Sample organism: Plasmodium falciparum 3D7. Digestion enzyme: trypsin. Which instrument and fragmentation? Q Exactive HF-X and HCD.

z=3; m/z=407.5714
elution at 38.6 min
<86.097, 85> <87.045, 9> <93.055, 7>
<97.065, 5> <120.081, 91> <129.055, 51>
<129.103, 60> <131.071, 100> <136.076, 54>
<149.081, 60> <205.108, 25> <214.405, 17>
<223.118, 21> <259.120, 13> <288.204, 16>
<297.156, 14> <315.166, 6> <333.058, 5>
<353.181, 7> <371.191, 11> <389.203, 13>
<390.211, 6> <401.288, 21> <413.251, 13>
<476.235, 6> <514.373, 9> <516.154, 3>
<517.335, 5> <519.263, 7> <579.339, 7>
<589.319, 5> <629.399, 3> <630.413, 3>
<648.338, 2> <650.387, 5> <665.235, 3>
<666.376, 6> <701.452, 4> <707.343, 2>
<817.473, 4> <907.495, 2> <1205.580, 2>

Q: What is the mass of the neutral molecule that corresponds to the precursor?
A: 1219.692 Da; that is (m/z − 1.00728) times 3.

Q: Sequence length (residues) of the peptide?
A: Peptide length = 10 residues.

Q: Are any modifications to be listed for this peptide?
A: No reportable modification.

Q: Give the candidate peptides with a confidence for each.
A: FQKSTDLLIR [secure, 99%]

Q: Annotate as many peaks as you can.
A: immonium L/I at 86.097; immonium F at 120.081; y2+ at 288.204; y3+ at 401.288; y4+ at 514.373; y5+ at 629.399; b6+ at 707.343; y7+ at 817.473

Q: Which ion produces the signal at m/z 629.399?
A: m/z 629.399 is assigned as y5+, that is, the last 5 residues (DLLIR), charge 1+.

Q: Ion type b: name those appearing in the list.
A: b6.

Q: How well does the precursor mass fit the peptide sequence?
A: Computed m/z 407.5714, giving -0.1 ppm error.

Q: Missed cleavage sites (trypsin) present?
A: n = 1; after K3.